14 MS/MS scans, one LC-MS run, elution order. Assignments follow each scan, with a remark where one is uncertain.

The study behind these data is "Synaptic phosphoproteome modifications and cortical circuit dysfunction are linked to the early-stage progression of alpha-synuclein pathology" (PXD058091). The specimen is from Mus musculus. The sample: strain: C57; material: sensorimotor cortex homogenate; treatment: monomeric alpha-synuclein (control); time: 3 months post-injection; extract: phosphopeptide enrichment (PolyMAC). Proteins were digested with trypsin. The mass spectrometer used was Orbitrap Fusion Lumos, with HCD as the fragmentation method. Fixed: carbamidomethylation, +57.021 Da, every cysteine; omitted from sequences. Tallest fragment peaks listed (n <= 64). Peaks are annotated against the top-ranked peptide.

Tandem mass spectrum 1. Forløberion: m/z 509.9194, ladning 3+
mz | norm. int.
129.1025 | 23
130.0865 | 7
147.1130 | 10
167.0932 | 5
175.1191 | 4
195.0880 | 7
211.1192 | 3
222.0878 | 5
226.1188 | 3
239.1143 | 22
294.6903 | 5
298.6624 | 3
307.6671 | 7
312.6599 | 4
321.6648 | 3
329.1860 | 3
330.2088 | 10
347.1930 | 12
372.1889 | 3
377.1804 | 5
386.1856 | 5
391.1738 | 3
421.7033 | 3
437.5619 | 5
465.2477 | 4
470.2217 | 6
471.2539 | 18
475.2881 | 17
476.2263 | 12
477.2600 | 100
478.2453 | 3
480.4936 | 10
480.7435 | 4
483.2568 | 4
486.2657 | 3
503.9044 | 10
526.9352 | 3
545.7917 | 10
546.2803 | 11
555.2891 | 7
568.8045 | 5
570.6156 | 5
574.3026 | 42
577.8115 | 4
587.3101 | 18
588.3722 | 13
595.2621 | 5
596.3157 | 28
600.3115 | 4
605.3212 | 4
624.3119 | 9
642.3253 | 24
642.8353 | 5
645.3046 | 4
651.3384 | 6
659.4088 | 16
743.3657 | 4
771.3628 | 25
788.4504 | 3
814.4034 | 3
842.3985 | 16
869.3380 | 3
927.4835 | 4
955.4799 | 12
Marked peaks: 147.1130 [y(1) +K], 347.1930 [y(3) +AE], 475.2881 [y(4) +K], 588.3722 [y(5) +L], 294.6903 [y(5) 2+], 659.4088 [y(6) +A], 330.2088 [y(6) 2+], 788.4504 [y(7) +E], 486.2657 [b(4)], 869.3380 [b(7) +S(+79.97)SE], 129.1025 [y(1)-H2O], 130.0865 [y(1)-NH3], 329.1860 [y(3)-H2O], 555.2891 [b(5)-H3PO4], 642.3253 [b(6)-H3PO4], 321.6648 [b(6)-H3PO4 2+], 771.3628 [b(7)-H3PO4], 386.1856 [b(7)-H3PO4 2+], 842.3985 [b(8)-H3PO4], 421.7033 [b(8)-H3PO4 2+], 955.4799 [b(9)-H3PO4], 478.2453 [b(9)-H3PO4 2+], 577.8115 [b(11)-H3PO4 2+], 477.2600 [prec-H3PO4 3+]
What it could be: {"VRTES(+79.97)SEALKAEK": "70%", "VRTESS(+79.97)EALKAEK": "25%"}
The fragments leave the site open.

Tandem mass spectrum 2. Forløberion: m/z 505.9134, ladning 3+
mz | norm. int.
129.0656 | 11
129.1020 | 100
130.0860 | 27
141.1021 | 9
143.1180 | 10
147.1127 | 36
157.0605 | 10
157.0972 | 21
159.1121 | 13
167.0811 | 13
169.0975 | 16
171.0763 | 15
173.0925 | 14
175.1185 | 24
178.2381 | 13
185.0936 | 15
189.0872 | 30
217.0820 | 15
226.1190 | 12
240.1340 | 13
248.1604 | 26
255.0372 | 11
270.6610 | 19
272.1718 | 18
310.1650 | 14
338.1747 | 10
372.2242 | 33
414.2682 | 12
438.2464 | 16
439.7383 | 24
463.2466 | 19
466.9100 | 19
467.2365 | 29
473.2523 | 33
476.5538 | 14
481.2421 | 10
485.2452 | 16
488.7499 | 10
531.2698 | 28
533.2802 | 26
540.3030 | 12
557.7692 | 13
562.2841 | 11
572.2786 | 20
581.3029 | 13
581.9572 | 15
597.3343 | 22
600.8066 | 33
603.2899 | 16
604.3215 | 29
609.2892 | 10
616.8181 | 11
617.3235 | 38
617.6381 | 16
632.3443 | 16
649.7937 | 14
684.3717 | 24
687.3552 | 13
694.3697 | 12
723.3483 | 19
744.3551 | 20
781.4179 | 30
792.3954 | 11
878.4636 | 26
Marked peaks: 147.1127 [y(1) +K], 372.2242 [y(4) +PAG], 270.6610 [y(6) 2+ +PA], 597.3343 [y(7) +G], 684.3717 [y(8) +S], 781.4179 [y(9) +P], 878.4636 [y(10) +P], 439.7383 [y(10) 2+], 255.0372 [b(2) +SS(+79.97)], 129.1020 [y(1)-H2O], 130.0860 [y(1)-NH3], 157.0605 [b(2)-H3PO4], 473.2523 [prec-H3PO4 3+], 226.1190 [int GPA], 240.1340 [int APA]
What it could be: {"SS(+79.97)PSKAPPSGPAPAGK": "80%", "S(+79.97)SPSKAPPSGPAPAGK": "20%"}
The fragments leave the site open.

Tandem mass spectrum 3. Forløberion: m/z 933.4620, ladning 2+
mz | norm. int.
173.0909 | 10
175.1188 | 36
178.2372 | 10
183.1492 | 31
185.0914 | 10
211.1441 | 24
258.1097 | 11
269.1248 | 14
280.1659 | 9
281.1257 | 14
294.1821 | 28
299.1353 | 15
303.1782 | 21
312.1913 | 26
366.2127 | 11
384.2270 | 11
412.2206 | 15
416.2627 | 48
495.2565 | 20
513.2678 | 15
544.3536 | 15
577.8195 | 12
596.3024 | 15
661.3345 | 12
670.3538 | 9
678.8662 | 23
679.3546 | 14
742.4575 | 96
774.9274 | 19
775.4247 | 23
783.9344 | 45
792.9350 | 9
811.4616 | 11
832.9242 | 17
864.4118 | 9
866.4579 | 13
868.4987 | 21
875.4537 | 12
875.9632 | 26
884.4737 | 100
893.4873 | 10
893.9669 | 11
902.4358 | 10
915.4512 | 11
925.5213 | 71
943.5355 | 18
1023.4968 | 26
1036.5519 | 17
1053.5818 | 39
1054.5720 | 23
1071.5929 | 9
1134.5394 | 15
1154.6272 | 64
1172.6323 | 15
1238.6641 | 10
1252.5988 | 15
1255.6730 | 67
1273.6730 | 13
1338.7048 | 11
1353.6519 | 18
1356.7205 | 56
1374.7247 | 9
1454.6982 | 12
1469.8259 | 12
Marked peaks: 175.1188 [y(1) +R], 303.1782 [y(2) +Q], 416.2627 [y(3) +L], 544.3536 [y(4) +K], 742.4575 [y(6) +PT], 1023.4968 [y(9) +GGS(+79.97)], 1252.5988 [y(11) +TQ], 1353.6519 [y(12) +T], 1454.6982 [y(13) +T], 832.9242 [y(15) 2+ +PL], 299.1353 [b(4)], 412.2206 [b(5) +L], 513.2678 [b(6) +T], 868.4987 [y(8)-H3PO4], 925.5213 [y(9)-H3PO4], 1053.5818 [y(10)-H3PO4], 1134.5394 [y(10)-NH3], 1154.6272 [y(11)-H3PO4], 577.8195 [y(11)-H3PO4 2+], 1255.6730 [y(12)-H3PO4], 1356.7205 [y(13)-H3PO4], 678.8662 [y(13)-H3PO4 2+], 783.9344 [y(15)-H3PO4 2+], 281.1257 [b(4)-H2O], 495.2565 [b(6)-H2O], 596.3024 [b(7)-H2O], 384.2270 [a(5)], 884.4737 [prec-H3PO4 2+], 183.1492 [int PL-CO], 185.0914 [int SP], 211.1441 [int PL], 294.1821 [int PLT-H2O], 312.1913 [int PLT]
What it could be: {"GGSPLTTTQGGS(+79.97)PTKLQR": "99%"}

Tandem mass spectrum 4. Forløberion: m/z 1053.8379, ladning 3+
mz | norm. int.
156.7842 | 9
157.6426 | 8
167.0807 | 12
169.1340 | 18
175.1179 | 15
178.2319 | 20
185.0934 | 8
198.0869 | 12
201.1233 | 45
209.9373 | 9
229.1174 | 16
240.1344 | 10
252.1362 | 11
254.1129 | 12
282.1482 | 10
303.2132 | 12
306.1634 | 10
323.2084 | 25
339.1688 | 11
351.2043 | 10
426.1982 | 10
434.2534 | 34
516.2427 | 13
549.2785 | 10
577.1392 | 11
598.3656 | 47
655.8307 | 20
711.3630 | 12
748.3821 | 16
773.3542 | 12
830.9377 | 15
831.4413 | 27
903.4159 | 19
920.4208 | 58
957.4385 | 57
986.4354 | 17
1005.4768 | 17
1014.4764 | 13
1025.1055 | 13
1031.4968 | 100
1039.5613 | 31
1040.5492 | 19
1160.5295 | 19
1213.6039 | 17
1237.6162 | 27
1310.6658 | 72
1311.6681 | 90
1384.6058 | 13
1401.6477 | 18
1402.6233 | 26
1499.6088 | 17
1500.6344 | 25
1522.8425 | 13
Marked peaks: 175.1179 [y(1) +R], 303.2132 [y(2) +K], 598.3656 [y(5) +PPT], 1039.5613 [y(9)], 1213.6039 [y(11) +SS], 1310.6658 [y(12) +P], 655.8307 [y(12) 2+], 830.9377 [y(16) 2+], 426.1982 [b(9) 2+], 1384.6058 [b(14)], 1499.6088 [b(15) +D], 920.4208 [b(10)-H3PO4], 1401.6477 [b(15)-H3PO4], 351.2043 [int PGPV], 831.4413 [y(16) 2+ 13C], 1311.6681 [y(12) 13C]
What it could be: {"YGGSVGSRSS(+79.97)PPATDPGPVPSSPSQEPPTKR": "50%", "YGGS(+79.97)VGSRSSPPATDPGPVPSSPSQEPPTKR": "20%", "YGGSVGSRS(+79.97)SPPATDPGPVPSSPSQEPPTKR": "10%", "YGGSVGS(+79.97)RSSPPATDPGPVPSSPSQEPPTKR": "10%"}
The fragments leave the site open.

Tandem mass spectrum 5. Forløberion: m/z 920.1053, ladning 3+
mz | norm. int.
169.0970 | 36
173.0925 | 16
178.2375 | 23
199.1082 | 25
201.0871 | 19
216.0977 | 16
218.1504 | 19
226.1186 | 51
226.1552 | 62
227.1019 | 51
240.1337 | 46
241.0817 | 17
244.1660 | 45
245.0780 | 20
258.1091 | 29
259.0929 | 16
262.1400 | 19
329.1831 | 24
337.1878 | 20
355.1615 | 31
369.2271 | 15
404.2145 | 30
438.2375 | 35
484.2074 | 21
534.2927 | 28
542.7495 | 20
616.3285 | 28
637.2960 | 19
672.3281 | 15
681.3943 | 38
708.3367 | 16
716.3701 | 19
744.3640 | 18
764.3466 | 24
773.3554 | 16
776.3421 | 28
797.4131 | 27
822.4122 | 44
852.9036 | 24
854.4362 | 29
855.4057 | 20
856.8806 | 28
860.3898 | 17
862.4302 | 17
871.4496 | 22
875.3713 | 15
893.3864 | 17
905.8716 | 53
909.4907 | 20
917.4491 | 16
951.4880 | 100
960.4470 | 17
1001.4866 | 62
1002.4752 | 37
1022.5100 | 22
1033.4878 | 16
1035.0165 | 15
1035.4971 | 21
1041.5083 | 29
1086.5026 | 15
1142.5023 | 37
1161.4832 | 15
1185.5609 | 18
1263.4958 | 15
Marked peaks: 244.1660 [y(2) +PK], 681.3943 [y(6)], 909.4907 [y(8) +PM], 216.0977 [b(3) +SGA], 329.1831 [b(4) +I], 856.8806 [b(16) 2+], 226.1552 [y(2)-H2O], 1041.5083 [y(19)-H3PO4 2+]
What it could be: {"SGAILHSS(+79.97)PESTSHQLHPMPPDKPK": "30%", "SGAILHSSPESTS(+79.97)HQLHPMPPDKPK": "20%", "SGAILHS(+79.97)SPESTSHQLHPMPPDKPK": "20%", "SGAILHSSPES(+79.97)TSHQLHPMPPDKPK": "15%", "another sequence or form": "15%"}
The fragments leave the site open.

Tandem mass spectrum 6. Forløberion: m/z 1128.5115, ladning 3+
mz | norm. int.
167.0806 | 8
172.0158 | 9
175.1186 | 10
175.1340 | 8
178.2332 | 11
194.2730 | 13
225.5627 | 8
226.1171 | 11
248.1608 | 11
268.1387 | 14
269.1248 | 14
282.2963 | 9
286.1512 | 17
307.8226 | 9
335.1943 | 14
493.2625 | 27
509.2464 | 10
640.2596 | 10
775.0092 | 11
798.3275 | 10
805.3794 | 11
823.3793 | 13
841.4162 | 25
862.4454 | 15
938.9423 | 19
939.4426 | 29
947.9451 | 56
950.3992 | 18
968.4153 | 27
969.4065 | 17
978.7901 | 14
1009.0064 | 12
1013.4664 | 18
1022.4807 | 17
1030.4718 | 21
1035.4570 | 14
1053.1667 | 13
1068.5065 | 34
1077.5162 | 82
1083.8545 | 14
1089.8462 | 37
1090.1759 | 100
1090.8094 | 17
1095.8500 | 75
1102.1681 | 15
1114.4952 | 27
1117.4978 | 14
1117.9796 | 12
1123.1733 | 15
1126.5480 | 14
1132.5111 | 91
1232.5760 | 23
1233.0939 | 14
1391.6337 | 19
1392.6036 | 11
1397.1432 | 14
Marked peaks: 248.1608 [y(2) +TK], 335.1943 [y(3) +S], 493.2625 [y(5) +SA], 823.3793 [y(8) +NTD], 1035.4570 [y(10) +PD], 1132.5111 [y(11) +P], 286.1512 [b(2) +ER], 1114.4952 [y(11)-H2O], 268.1387 [b(2)-H2O], 269.1248 [b(2)-NH3], 509.2464 [b(5)-H3PO4], 968.4153 [b(10)-H3PO4], 947.9451 [b(18)-H3PO4 2+], 1013.4664 [b(19)-H3PO4 2+], 1077.5162 [b(20)-H3PO4 2+], 1117.4978 [b(20)-H2O 2+], 1397.1432 [b(26)-H3PO4 2+], 1095.8500 [prec-H3PO4 3+], 640.2596 [int PPDNTD]
What it could be: {"ERPGS(+79.97)TGEGDLVSLRENDMKPPDNTDSASTK": "55%", "ERPGST(+79.97)GEGDLVSLRENDMKPPDNTDSASTK": "25%", "ERPGSTGEGDLVS(+79.97)LRENDMKPPDNTDSASTK": "5%"}
The fragments leave the site open.

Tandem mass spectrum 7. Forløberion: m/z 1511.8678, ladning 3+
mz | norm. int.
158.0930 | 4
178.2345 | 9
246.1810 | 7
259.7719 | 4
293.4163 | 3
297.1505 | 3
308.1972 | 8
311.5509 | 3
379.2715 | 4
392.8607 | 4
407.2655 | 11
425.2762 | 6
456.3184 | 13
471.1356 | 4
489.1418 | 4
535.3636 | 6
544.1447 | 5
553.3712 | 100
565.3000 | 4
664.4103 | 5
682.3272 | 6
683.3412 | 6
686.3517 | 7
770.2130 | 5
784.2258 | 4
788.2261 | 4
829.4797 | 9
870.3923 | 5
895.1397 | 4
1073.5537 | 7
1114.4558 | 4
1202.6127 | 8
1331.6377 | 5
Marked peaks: 246.1810 [y(2) +VK], 456.3184 [y(4) +PI], 553.3712 [y(5) +P], 829.4797 [y(7) +FE], 1073.5537 [y(9) +DE], 1331.6377 [y(11) +EE], 686.3517 [b(6)], 664.4103 [y(6)-H2O], 870.3923 [b(8)-H3PO4], 1114.4558 [b(10)-H3PO4], 158.0930 [a(2)], 308.1972 [int PPI], 407.2655 [int PPIV]
What it could be: {"NAKKEDS(+79.97)DEDEDEEDEDDS(+79.97)DEDEDDEEEDEFEPPIVK": "90%"}

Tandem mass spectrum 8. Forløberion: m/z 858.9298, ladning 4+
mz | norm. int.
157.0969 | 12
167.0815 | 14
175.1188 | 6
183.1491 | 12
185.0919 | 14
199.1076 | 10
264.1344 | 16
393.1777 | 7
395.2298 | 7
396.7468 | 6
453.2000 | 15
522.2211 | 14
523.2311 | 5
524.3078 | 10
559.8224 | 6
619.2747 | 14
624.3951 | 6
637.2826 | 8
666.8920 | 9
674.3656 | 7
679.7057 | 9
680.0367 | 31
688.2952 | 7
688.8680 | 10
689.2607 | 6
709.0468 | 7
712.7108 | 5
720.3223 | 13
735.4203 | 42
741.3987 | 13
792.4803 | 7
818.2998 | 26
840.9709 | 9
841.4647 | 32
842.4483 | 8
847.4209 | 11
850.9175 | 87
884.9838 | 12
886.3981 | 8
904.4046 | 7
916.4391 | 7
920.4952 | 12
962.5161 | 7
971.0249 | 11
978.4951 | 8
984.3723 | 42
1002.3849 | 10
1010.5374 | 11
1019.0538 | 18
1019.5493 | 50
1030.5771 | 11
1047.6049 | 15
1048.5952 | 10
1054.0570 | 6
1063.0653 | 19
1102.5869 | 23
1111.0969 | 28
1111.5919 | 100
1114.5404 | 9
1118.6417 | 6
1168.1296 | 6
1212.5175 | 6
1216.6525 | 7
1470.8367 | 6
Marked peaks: 175.1188 [y(1) +R], 624.3951 [y(5)], 792.4803 [y(7) +PA], 396.7468 [y(7) 2+], 1047.6049 [y(10) +PAS], 524.3078 [y(10) 2+], 1118.6417 [y(11) +A], 559.8224 [y(11) 2+], 666.8920 [y(13) 2+ +TL], 735.4203 [y(14) 2+ +H], 840.9709 [y(16) 2+ +PN], 1019.0538 [y(20) 2+], 679.7057 [y(20) 3+], 1111.0969 [y(22) 2+ +PS], 199.1076 [b(2) +TP], 689.2607 [b(6)], 818.2998 [b(7) +E], 1002.3849 [b(9) +PS], 1212.5175 [b(11) +PL], 1030.5771 [y(10)-NH3], 1010.5374 [y(20)-NH3 2+], 1054.0570 [y(21)-NH3 2+], 1102.5869 [y(22)-NH3 2+], 720.3223 [b(7)-H3PO4], 904.4046 [b(9)-H3PO4], 984.3723 [b(9)-H2O], 1114.5404 [b(11)-H3PO4], 395.2298 [int PSPL], 453.2000 [int PPEE], 637.2826 [int PPEEPS]
What it could be: {"TPS(+79.97)PPEEPSPLPSPTASPNHTLAPASPAPVRPR": "80%", "T(+79.97)PSPPEEPSPLPSPTASPNHTLAPASPAPVRPR": "5%"}
The fragments leave the site open.

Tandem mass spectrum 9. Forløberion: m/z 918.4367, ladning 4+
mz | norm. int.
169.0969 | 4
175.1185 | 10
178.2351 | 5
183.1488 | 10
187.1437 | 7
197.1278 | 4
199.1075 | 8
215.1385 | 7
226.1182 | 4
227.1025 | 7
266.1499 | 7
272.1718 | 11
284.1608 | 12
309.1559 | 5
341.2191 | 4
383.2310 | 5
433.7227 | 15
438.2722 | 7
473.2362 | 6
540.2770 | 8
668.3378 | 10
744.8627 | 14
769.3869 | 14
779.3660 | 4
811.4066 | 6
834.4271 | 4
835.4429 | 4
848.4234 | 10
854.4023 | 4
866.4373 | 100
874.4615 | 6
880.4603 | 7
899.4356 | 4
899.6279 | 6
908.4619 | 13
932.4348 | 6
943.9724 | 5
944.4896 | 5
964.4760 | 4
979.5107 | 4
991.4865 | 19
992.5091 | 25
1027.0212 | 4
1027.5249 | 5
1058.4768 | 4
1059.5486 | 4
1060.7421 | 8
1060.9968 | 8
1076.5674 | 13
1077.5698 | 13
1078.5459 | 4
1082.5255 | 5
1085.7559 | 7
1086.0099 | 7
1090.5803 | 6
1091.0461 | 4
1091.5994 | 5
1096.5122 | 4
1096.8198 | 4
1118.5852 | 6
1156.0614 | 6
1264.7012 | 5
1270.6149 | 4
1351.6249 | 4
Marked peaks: 175.1185 [y(1) +R], 540.2770 [y(4) +TYT], 668.3378 [y(5) +Q], 769.3869 [y(6) +T], 866.4373 [y(7) +P], 433.7227 [y(7) 2+], 979.5107 [y(8) +I], 1076.5674 [y(9) +P], 992.5091 [y(17) 2+], 215.1385 [b(2) +IT], 848.4234 [y(7)-H2O], 1059.5486 [y(9)-NH3], 1027.0212 [y(18)-H3PO4 2+], 1091.0461 [y(19)-H3PO4 2+], 1270.6149 [y(22)-H3PO4 2+], 197.1278 [b(2)-H2O], 284.1608 [b(3)-H2O], 383.2310 [b(4)-H2O], 187.1437 [a(2)], 199.1075 [int PT], 227.1025 [int PE], 1027.5249 [y(18)-H3PO4 2+ 13C], 1077.5698 [y(9) 13C]
What it could be: {"ITSVSTGNLCTEEQS(+79.97)PPPRPEAYPIPTQTYTR": "90%"}

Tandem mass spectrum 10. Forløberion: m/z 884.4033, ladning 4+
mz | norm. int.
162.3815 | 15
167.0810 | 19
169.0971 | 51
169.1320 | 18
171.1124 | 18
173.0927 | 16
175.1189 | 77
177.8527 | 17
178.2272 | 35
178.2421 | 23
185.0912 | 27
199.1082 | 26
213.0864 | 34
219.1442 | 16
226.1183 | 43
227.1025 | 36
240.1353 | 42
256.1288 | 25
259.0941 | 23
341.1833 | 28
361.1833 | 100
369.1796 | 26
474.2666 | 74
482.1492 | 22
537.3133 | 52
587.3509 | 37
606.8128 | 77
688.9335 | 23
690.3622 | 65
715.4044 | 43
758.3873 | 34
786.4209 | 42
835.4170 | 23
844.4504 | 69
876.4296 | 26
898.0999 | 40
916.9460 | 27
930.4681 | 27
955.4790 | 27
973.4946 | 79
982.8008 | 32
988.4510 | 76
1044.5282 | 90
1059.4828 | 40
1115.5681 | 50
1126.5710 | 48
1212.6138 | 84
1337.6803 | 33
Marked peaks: 175.1189 [y(1) +R], 361.1833 [y(3) +GE], 474.2666 [y(4) +L], 587.3509 [y(5) +L], 715.4044 [y(6) +Q], 844.4504 [y(7) +E], 973.4946 [y(8) +E], 1044.5282 [y(9) +A], 1115.5681 [y(10) +A], 1212.6138 [y(11) +P], 606.8128 [y(11) 2+], 369.1796 [b(4)], 955.4790 [y(8)-H2O], 341.1833 [a(4)], 167.0810 [int SP-H2O], 169.0971 [int PA], 171.1124 [int VA], 185.0912 [int SP], 213.0864 [int PD], 240.1353 [int PAA], 256.1288 [int SPA], 259.0941 [int EE]
What it could be: {"VDGPDVALKDS(+79.97)DQVAQSDGEESPAAEEQLLGER": "40%", "VDGPDVALKDSDQVAQSDGEES(+79.97)PAAEEQLLGER": "30%", "VDGPDVALKDSDQVAQS(+79.97)DGEESPAAEEQLLGER": "15%"}
The fragments leave the site open.

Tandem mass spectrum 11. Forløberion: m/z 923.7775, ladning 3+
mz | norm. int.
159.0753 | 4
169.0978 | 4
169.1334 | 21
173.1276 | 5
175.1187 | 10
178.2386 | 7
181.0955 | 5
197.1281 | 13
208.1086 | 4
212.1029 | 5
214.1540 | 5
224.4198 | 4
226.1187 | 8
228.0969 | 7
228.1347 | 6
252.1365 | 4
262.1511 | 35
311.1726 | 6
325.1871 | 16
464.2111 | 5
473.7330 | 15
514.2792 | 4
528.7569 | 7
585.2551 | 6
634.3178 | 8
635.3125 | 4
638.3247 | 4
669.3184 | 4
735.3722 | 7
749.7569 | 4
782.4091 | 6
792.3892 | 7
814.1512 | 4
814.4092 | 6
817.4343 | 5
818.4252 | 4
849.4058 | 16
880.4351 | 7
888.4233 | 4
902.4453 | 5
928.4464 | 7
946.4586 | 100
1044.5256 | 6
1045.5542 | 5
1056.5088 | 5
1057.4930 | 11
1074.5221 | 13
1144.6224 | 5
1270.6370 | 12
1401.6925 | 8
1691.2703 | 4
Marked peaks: 175.1187 [y(1) +R], 262.1511 [y(2) +S], 464.2111 [y(4) +SD], 634.3178 [y(6) +GL], 735.3722 [y(7) +T], 792.3892 [y(8) +G], 849.4058 [y(9) +G], 946.4586 [y(10) +P], 473.7330 [y(10) 2+], 1074.5221 [y(11) +Q], 1270.6370 [y(13) +PV], 814.4092 [y(16) 2+ +VEE], 159.0753 [b(2) +AS], 928.4464 [y(10)-H2O], 1056.5088 [y(11)-H2O], 1057.4930 [y(11)-NH3], 528.7569 [y(11)-H2O 2+], 228.0969 [b(3)-H2O], 1401.6925 [b(13)-H3PO4], 169.1334 [int PV-CO], 197.1281 [int PV], 212.1029 [int PGG], 226.1187 [int QP], 228.1347 [int LN], 325.1871 [int PVQ]
What it could be: {"ASSLNFLNKS(+79.97)VEEPVQPGGTGLSDSR": "50%", "ASS(+79.97)LNFLNKSVEEPVQPGGTGLSDSR": "35%", "AS(+79.97)SLNFLNKSVEEPVQPGGTGLSDSR": "5%"}
The fragments leave the site open.

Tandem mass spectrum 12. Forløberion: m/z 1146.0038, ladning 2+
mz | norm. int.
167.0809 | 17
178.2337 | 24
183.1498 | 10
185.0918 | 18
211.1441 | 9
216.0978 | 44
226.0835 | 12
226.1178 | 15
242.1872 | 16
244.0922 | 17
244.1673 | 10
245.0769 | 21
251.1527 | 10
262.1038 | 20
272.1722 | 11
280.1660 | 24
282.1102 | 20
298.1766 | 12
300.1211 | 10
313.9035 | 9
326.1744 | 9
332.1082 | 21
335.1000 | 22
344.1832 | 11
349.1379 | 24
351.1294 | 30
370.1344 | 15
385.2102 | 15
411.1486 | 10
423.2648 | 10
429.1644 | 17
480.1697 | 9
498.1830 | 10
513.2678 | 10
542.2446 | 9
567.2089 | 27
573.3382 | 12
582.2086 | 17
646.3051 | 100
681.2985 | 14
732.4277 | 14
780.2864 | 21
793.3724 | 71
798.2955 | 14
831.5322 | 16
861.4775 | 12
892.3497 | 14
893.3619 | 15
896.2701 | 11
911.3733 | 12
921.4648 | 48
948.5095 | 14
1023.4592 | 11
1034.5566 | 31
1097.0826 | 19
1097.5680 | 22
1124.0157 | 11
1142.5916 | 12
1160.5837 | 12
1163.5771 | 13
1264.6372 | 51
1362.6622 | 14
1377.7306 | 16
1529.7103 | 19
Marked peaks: 262.1038 [y(2) +QD], 349.1379 [y(3) +S], 646.3051 [y(6) +PSI], 793.3724 [y(7) +F], 921.4648 [y(8) +K], 1034.5566 [y(9) +L], 1163.5771 [y(10) +E], 1264.6372 [y(11) +T], 1377.7306 [y(12) +I], 244.0922 [y(2)-H2O], 245.0769 [y(2)-NH3], 332.1082 [y(3)-NH3], 896.2701 [b(9)-H2O], 280.1660 [int PSI-H2O], 282.1102 [int PDS-H2O], 298.1766 [int PSI], 300.1211 [int PDS], 326.1744 [int EIT-H2O], 344.1832 [int EIT], 385.2102 [int PSIS], 429.1644 [int PDSE], 513.2678 [int PSISQ], 542.2446 [int PDSEI]
What it could be: {"SGSSS(+79.97)PDSEITELKFPSISQD": "65%", "SGSS(+79.97)SPDSEITELKFPSISQD": "15%", "another sequence or form": "20%"}
The fragments leave the site open.

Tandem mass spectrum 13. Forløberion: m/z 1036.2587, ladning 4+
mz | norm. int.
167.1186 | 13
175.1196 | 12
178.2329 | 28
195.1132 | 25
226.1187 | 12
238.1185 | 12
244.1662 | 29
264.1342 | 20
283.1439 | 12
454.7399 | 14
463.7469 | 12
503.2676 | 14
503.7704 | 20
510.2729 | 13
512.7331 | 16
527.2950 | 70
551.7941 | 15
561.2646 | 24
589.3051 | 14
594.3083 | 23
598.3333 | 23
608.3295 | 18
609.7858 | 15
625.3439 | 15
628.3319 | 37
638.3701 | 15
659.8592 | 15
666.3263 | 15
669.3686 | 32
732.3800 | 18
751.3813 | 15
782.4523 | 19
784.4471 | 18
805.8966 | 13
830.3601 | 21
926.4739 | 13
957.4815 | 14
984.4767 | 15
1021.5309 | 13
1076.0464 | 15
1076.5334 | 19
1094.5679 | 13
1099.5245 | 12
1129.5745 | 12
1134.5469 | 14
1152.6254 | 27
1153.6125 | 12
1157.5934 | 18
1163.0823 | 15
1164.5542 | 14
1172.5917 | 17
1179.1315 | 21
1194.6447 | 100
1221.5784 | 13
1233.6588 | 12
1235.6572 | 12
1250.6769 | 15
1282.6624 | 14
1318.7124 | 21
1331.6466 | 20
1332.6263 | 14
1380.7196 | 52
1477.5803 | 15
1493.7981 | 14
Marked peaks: 175.1196 [y(1) +R], 527.2950 [y(5)], 598.3333 [y(6) +A], 669.3686 [y(7) +A], 782.4523 [y(8) +I], 1194.6447 [y(12)], 1380.7196 [y(13) +W], 1493.7981 [y(14) +L], 830.3601 [b(7)], 512.7331 [b(9) 2+ +PP], 561.2646 [b(10) 2+ +P], 609.7858 [b(11) 2+ +P], 1331.6466 [b(12) +L], 666.3263 [b(12) 2+], 751.3813 [b(14) 2+ +LG], 510.2729 [y(5)-NH3], 589.3051 [y(12)-NH3 2+], 732.3800 [b(7)-H3PO4], 926.4739 [b(9)-H3PO4], 463.7469 [b(9)-H3PO4 2+], 1233.6588 [b(12)-H3PO4], 167.1186 [int PP-CO], 195.1132 [int PP], 226.1187 [int PQ]
What it could be: {"SS(+79.97)PPRPQPPPPLLGTVSS(+79.97)PSSSPTHLWPSEVIAAPPSAR": "25%", "SS(+79.97)PPRPQPPPPLLGTVSSPSSS(+79.97)PTHLWPSEVIAAPPSAR": "20%", "SS(+79.97)PPRPQPPPPLLGTVS(+79.97)SPSSSPTHLWPSEVIAAPPSAR": "5%", "S(+79.97)SPPRPQPPPPLLGTVSS(+79.97)PSSSPTHLWPSEVIAAPPSAR": "5%", "another sequence or form": "45%"}
The fragments leave the site open.

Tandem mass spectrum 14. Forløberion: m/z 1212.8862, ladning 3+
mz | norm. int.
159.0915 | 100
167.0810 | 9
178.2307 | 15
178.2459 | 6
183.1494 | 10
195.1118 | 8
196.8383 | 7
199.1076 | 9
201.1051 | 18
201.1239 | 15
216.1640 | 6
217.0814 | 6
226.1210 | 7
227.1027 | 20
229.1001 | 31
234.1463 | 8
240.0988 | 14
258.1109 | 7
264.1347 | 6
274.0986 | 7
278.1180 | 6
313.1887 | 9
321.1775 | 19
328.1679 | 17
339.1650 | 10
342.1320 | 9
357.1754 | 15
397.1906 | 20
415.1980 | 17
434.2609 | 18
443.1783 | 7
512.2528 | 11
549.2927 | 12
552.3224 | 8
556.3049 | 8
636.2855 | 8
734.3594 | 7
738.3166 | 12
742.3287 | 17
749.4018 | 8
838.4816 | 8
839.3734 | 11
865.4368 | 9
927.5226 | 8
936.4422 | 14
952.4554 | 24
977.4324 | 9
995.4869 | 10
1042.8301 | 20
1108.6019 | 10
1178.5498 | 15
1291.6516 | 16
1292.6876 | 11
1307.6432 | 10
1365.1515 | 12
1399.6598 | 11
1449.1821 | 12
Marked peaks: 234.1463 [y(2) +SK], 321.1775 [y(3) +S], 434.2609 [y(4) +I], 549.2927 [y(5) +D], 749.4018 [y(7) +SL], 1291.6516 [y(12)], 415.1980 [b(3) +DLW], 512.2528 [b(4) +P], 397.1906 [b(3)-H2O], 201.1239 [a(2)], 313.1887 [int PSK], 328.1679 [int PMV], 342.1320 [int PED], 443.1783 [int PEDT], 159.0915 [imm(W)]
What it could be: {"DLWPMVSPEDTQSLSFSEES(+79.97)PSKETSLDISSK": "25%", "DLWPMVS(+79.97)PEDTQSLSFSEESPSKETSLDISSK": "20%", "DLWPMVSPEDTQSLSFSEESPS(+79.97)KETSLDISSK": "15%", "DLWPMVSPEDTQSLSFS(+79.97)EESPSKETSLDISSK": "5%", "another sequence or form": "35%"}
The fragments leave the site open.